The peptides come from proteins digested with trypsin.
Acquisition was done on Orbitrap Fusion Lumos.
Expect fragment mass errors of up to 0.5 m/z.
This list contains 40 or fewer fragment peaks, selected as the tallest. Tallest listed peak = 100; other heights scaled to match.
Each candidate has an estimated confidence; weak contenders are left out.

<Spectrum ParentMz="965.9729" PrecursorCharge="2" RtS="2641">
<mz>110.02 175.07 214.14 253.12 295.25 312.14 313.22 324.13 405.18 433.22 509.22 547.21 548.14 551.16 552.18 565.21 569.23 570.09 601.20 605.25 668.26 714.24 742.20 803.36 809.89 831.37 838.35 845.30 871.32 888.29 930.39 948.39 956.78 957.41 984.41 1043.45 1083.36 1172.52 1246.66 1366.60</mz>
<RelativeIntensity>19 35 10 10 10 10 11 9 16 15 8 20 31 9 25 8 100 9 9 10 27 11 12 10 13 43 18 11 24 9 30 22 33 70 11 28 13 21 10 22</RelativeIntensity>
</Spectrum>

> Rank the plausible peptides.
QLAHDGHEIVYVPC(+57.02)HR (almost certain)

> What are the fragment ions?
ion	m/z
imm H	110.02
y1	175.07
a2	214.14
y2	312.14
b3	313.22
b4-NH3	433.22
b5-H2O	547.21
b5-NH3	548.14
y4-H2O	551.16
y4-NH3	552.18
b5	565.21
y4	569.23
y4 isotope	570.09
b6-NH3	605.25
y5	668.26
b7-NH3	742.20
y13 2+	809.89
y6	831.37
y14 2+	845.30
b8-NH3	871.32
b8	888.29
y7	930.39
p-H2O 2+	956.78
b9-NH3	984.41
y8	1043.45
y9	1172.52
y11	1366.60

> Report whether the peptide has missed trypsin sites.
Zero missed sites.